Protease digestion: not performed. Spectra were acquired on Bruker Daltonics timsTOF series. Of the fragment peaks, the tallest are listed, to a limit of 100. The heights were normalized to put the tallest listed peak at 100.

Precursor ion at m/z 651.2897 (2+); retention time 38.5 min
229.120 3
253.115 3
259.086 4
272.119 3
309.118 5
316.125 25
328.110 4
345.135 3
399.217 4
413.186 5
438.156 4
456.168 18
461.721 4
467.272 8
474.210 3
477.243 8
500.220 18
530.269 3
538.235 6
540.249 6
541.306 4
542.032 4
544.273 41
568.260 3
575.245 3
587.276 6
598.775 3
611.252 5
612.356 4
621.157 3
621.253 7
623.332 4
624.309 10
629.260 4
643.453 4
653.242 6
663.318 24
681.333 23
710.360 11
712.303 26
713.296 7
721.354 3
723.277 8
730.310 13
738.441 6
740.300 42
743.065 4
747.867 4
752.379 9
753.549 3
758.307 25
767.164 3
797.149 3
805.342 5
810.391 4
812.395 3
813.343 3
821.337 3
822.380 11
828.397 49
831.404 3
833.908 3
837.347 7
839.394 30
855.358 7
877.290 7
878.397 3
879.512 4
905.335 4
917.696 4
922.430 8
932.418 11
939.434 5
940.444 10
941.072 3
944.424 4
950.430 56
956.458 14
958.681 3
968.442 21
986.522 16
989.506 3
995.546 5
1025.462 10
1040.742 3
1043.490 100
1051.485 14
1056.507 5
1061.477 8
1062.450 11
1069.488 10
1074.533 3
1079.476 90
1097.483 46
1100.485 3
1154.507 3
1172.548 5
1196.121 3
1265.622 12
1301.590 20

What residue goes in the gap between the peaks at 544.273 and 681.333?
Gap 137.060: histidine (H), residue mass 137.059.

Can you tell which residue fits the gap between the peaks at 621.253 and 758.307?
Here the gap is 137.054, a match for histidine (H) with its residue mass of 137.059.

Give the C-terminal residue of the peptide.
W = tryptophan.

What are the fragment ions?
544.273 is y4 | 681.333 is y5 | 828.397 is y6 | 956.458 is y7 | 1043.490 is y8 | 621.253 is b5 | 758.307 is b6 | 855.358 is b7 | 968.442 is b8 | 1097.483 is b9 | 316.125 is y2-H2O | 663.318 is y5-H2O | 810.391 is y6-H2O | 939.434 is y7-NH3 | 328.110 is b3-H2O | 456.168 is b4-H2O | 740.300 is b6-H2O | 837.347 is b7-H2O | 950.430 is b8-H2O | 1079.476 is b9-H2O | 730.310 is a6 | 940.444 is a8 | 1069.488 is a9 | 1301.590 is precursor | 345.135 is int ESQ | 413.186 is int QFH | 477.243 is int HPLE | 500.220 is int SQFH

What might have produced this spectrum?
#1 EESQFHPLEW: confident

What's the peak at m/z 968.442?
The peak at m/z 968.442 is assigned to b8, which represents the first 8 residues (EESQFHPL), charge 1+.

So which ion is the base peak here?
The ion y8 gives the peak at m/z 1043.490; it corresponds to the last 8 residues (SQFHPLEW), charge 1+.

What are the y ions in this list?
y4, y5, y6, y7 and y8.

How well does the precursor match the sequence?
Error -5.8 ppm vs. calculated m/z 651.2935.